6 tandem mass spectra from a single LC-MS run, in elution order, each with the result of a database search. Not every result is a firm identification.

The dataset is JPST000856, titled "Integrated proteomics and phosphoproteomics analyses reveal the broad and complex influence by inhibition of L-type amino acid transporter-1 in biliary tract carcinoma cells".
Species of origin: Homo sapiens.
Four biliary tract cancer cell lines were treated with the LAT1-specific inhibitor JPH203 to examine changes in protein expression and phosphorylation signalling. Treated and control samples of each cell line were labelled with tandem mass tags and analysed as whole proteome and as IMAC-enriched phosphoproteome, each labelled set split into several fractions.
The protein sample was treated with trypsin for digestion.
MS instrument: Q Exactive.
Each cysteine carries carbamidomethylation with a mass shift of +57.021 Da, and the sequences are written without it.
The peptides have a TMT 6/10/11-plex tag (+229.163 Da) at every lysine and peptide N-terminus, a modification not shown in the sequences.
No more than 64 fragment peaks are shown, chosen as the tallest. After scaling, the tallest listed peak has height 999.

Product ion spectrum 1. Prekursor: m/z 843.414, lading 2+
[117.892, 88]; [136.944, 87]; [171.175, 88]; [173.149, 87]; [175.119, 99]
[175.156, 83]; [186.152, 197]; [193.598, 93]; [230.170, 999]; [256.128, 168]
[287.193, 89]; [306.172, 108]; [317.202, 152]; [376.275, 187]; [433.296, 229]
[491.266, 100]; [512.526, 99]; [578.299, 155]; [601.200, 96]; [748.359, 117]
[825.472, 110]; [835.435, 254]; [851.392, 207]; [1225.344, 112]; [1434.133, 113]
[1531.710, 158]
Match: SSSSASDGESEGK (95%)
Chemical formula: C61[13C]8H114N16[15N]2O30
Backbone bonds with an ion: 6 of 12
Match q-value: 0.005
Source protein: RNA polymerase II subunit A C-terminal domain phosphatase (CTDP1, Q9Y5B0)
Residues: 469-481
Residues the ladder does not order: A5-D7, G8-E11
Fragment ions:
230.170 → tag ion
835.435 → y6+
433.296 → y2+
851.392 → b7+
376.275 → y1+
578.299 → b4+
317.202 → b1+
491.266 → b3+

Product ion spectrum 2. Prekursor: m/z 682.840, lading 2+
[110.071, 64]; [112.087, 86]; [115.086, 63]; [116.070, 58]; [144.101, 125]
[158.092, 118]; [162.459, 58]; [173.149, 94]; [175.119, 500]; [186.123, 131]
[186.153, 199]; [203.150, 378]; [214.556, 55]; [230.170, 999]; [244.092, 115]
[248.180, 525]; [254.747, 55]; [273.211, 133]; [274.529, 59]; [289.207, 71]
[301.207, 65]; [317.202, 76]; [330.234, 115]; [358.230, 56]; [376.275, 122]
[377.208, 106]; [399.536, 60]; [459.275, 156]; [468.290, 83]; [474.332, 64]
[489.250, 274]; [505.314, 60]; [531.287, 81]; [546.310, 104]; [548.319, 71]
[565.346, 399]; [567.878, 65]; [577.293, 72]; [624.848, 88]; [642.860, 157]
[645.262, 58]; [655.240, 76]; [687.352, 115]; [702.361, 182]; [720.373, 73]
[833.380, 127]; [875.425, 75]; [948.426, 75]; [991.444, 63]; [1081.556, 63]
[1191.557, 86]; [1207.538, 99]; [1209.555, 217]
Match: no reliable match

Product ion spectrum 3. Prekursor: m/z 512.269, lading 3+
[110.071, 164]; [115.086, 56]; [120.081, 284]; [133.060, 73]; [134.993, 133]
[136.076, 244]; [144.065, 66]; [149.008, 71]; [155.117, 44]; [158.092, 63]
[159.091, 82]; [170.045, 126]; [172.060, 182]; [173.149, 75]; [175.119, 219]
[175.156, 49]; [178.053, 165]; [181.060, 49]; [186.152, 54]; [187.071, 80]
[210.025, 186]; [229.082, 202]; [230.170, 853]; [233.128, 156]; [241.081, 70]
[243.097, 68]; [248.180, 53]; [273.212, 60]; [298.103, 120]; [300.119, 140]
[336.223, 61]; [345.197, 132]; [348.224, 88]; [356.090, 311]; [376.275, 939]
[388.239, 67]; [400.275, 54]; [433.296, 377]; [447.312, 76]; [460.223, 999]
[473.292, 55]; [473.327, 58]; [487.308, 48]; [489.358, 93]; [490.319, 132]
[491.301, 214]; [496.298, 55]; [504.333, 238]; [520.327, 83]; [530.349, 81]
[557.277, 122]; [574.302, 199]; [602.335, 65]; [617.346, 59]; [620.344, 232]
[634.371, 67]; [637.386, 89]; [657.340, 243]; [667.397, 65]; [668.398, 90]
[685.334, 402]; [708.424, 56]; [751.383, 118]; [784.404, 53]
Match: DDPQVMEDK (90%)
Chemical formula: C59[13C]8H109N13[15N]2O23S
Backbone bonds with an ion: 8 of 8
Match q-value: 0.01
Source protein: Proline-rich protein 3 (PRR3, P79522)
Residues: 147-155
Residues the ladder does not order: none
Fragment ions:
460.223 → b2+
376.275 → y1+
230.170 → tag ion
685.334 → b4+
657.340 → a4+
620.344 → y3+
491.301 → y2+
345.197 → b1+
557.277 → b3+
751.383 → y4+
602.335 → y3-H2O+
473.292 → y2-H2O+
784.404 → b5+

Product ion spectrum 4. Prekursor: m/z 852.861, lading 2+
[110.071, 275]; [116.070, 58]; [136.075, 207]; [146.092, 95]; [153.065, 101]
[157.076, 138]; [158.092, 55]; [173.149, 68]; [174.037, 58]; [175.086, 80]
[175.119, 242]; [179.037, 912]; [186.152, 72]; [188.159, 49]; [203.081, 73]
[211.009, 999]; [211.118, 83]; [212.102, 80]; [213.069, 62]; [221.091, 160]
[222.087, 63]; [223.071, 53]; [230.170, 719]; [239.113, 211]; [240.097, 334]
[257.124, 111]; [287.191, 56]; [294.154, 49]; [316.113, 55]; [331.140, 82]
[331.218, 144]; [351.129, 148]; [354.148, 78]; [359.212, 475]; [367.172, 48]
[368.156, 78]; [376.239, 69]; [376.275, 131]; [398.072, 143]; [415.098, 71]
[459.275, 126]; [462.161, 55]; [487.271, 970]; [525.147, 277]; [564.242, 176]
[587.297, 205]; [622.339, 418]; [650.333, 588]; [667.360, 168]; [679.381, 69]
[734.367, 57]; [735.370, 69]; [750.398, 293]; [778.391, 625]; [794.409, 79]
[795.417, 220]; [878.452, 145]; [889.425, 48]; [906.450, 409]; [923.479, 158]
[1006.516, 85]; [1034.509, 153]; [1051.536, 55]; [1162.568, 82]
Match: unknown

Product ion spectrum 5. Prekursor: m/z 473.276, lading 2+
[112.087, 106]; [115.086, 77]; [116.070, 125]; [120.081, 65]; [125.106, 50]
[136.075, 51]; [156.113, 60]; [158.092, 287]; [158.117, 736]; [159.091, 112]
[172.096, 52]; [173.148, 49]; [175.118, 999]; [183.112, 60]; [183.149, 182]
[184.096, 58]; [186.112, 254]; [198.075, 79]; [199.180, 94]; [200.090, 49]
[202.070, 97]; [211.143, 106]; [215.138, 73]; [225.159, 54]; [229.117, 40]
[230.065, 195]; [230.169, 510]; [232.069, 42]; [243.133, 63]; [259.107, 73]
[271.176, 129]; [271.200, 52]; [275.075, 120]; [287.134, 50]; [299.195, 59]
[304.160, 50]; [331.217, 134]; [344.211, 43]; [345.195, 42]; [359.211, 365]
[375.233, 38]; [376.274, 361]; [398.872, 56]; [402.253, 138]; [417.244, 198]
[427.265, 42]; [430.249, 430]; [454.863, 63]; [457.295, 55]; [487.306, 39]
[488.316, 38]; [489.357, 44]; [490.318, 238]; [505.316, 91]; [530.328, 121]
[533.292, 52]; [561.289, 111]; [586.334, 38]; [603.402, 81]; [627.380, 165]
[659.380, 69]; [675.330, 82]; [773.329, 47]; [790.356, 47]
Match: unassigned
Several fragments fit a peptide of similar m/z: EAMNDPLLER, 3+, precursor 472.92. Ions: y1+ 175.118, y2+ 304.160, y3+ 417.244, b2+ 430.249, y4+ 530.328, b3+ 561.289, y5+ 627.380, b4+ 675.330, b5+ 790.356

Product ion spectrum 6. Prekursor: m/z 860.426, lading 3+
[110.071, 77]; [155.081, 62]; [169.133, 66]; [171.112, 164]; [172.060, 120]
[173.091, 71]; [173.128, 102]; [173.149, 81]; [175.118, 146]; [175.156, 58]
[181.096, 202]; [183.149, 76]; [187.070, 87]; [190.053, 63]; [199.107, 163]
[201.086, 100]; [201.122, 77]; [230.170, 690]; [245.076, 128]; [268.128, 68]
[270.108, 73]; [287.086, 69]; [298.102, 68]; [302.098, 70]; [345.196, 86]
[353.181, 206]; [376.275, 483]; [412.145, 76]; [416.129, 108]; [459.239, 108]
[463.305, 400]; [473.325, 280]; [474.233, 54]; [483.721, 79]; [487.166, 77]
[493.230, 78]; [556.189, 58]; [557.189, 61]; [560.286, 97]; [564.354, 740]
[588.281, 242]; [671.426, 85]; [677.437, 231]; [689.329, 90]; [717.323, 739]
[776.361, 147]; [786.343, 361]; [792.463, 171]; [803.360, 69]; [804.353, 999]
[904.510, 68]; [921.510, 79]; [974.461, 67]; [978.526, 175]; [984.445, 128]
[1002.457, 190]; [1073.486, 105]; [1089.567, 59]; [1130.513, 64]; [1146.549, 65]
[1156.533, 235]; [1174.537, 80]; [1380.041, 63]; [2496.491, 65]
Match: not identified